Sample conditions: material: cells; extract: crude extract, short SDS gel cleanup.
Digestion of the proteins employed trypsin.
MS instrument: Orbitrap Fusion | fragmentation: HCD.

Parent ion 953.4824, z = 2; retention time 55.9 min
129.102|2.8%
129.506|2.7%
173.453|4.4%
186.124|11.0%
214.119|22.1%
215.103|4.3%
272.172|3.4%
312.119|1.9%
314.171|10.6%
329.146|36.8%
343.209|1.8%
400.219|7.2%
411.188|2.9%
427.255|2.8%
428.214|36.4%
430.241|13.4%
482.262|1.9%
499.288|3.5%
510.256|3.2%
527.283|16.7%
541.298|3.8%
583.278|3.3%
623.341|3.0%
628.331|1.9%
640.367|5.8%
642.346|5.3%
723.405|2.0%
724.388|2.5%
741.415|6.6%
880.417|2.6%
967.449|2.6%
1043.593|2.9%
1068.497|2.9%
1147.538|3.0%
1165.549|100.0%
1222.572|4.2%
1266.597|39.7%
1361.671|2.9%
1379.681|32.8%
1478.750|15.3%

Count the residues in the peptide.
18 residues in total.

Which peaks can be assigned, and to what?
272.17 y2, 343.21 y3, 430.24 y4, 880.42 y8, 967.45 y9, 1068.50 y10, 1165.55 y11, 583.28 y11++, 1266.60 y12, 1379.68 y13, 1478.75 y14, 214.12 b2, 329.15 b3, 428.21 b4, 527.28 b5, 640.37 b6, 741.42 b7, 1147.54 y11-H2O, 312.12 b3-NH3, 411.19 b4-NH3, 510.26 b5-NH3, 623.34 b6-NH3, 723.41 b7-H2O, 724.39 b7-NH3, 186.12 a2, 400.22 a4, 499.29 a5, 215.10 internal VD, 314.17 internal VDV, 427.26 internal DVVL

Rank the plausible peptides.
NVDVVLTPTSSTFDSAPR (0.99)